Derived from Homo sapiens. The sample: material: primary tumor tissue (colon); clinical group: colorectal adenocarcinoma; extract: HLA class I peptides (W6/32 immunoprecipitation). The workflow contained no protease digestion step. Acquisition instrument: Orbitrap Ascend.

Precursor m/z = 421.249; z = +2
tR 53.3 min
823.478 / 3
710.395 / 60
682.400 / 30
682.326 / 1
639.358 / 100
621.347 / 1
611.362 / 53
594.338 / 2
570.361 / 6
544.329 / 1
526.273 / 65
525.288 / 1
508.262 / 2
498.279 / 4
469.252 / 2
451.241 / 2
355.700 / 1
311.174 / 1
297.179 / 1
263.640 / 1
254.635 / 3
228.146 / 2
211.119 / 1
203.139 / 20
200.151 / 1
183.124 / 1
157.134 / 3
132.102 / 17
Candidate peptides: {"RAPGSGLAL": "99%"}
Elemental formula: C36H64N12O11; Monoisotopic mass: 840.4818 Da; Share of listed intensity explained: 95%; Backbone bonds with an ion: 5 of 8; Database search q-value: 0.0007; Protein: Epiplakin (EPPK1, P58107); Observed mass: 840.483 Da; Order taken from the database: R1-A2, P3-S5
Fragment annotation: y1 (132.10), y2 (203.14), b2 (228.15), b5 (469.25), b6 (526.27), b6 2+ (263.64), b7 (639.36), b8 (710.40), b8 2+ (355.70), b2-NH3 (211.12), b5-H2O (451.24), b6-H2O (508.26), b6-H2O 2+ (254.64), b7-H2O (621.35), b7-H2O 2+ (311.17), a2 (200.15), a6 (498.28), a7 (611.36), a8 (682.40)